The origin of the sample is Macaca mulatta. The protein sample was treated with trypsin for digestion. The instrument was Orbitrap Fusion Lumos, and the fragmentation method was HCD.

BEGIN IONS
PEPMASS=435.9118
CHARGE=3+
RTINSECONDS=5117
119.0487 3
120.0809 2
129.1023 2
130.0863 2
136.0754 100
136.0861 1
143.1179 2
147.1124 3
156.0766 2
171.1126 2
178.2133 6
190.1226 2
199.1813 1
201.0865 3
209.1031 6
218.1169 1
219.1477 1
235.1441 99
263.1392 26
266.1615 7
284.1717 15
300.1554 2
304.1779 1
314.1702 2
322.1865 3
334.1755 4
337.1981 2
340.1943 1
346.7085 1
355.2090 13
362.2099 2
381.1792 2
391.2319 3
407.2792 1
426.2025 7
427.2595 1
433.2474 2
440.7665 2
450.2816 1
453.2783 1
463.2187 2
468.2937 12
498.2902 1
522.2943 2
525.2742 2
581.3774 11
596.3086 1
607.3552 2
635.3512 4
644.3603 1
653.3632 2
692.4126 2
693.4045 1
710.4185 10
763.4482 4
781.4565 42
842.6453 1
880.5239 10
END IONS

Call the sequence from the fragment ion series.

Given a precursor m/z of 435.9118 and a charge of 3+, the neutral mass equals 1304.714 Da.

y series | from C-terminus | start H2O + H+ (19.018):
y1 147.1124: +128.0946 = K
y2 284.1717: +137.0593 = H
y3 355.2090: +71.0373 = A
y4 468.2937: +113.0847 = L/I
y5 581.3774: +113.0837 = L/I
y6 710.4185: +129.0411 = E
y7 781.4565: +71.0380 = A
y8 880.5239: +99.0674 = V
Beyond the last y ion, up to the whole peptide (MH+): 425.20 = a gap of unknown composition

b ions read from the N-terminal end; the starting point is a proton (1.007):
b2 263.1392: +262.1319 = a gap, perhaps V + Y
b3 426.2025: +163.0633 = Y
b4 525.2742: +99.0717 = V
b5 596.3086: +71.0344 = A

From these steps alone: <gap 262.1319>YVAELLAHK. I and L are not distinguished.

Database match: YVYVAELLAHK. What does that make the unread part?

YV weighs 262.132, for the gap of 262.1319.
Whole peptide: calculated 1304.713 Da, measured 1304.714.

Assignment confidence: 99%
Peak annotations: 147.1124: y1; 284.1717: y2; 355.2090: y3; 468.2937: y4; 581.3774: y5; 710.4185: y6; 781.4565: y7; 391.2319: y7^2; 880.5239: y8; 440.7665: y8^2; 522.2943: y9^2; 263.1392: b2; 426.2025: b3; 525.2742: b4; 596.3086: b5; 129.1023: y1-18; 130.0863: y1-17; 266.1615: y2-18; 337.1981: y3-18; 450.2816: y4-18; 692.4126: y6-18; 346.7085: y6-18^2; 763.4482: y7-18; 235.1441: a2; 653.3632: precursor^2; 143.1179: int(VA-28); 171.1126: int(VA); 201.0865: int(AE); 209.1031: int(AH); 300.1554: int(VAE); 314.1702: int(AEL); 322.1865: int(LAH); 334.1755: int(YVA); 362.2099: int(VYV); 433.2474: int(VYVA); 463.2187: int(YVAE); 136.0754: immonium Y